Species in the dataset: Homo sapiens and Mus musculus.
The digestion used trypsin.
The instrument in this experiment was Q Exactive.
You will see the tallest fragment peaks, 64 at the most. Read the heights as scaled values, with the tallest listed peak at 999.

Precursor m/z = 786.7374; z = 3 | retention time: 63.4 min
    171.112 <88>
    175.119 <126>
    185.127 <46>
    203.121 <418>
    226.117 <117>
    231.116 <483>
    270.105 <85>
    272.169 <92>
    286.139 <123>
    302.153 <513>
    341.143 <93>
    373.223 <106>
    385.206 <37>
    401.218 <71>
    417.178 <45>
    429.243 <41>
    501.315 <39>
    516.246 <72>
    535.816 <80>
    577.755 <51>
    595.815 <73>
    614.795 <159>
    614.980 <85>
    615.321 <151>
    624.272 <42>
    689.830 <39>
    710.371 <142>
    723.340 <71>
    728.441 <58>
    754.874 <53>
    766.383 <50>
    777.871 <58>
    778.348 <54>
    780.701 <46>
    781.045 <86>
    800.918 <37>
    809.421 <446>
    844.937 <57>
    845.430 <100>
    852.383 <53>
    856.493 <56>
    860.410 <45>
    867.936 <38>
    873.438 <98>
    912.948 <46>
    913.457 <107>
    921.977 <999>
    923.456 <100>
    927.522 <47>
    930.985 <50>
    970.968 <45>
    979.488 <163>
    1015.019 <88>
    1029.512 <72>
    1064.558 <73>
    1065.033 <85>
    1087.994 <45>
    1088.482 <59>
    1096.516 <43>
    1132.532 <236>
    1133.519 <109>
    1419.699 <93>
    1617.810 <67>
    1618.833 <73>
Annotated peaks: 175.119 -> y1 +R; 272.169 -> y2 +P; 501.315 -> y4 +TK; 728.441 -> y7 +GAV; 856.493 -> y8 +Q; 710.371 -> y13^2; 809.421 -> y15^2 +PT; 844.937 -> y16^2 +A; 873.438 -> y17^2 +G; 921.977 -> y18^2 +P; 979.488 -> y19^2 +D; 231.116 -> b2 +MV; 302.153 -> b3 +A; 401.218 -> b4 +V; 516.246 -> b5 +D; 800.918 -> y15-NH3^2; 913.457 -> y18-NH3^2; 723.340 -> b8-H2O; 970.968 -> b20-H2O^2; 203.121 -> a2; 171.112 -> int VA; 226.117 -> int PGA; 286.139 -> int AVD; 341.143 -> int DPGA; 385.206 -> int VAVD
Suggested sequence: MVAVDPGAPTPEEHAQGAVTKPR
Reliability: 0.99
Molecular formula: C101H164N30O33S | Monoisotopic mass: 2357.1798 Da | Error: +4.5 ppm | Bonds covered: 13 of 22 | Taxon: Homo sapiens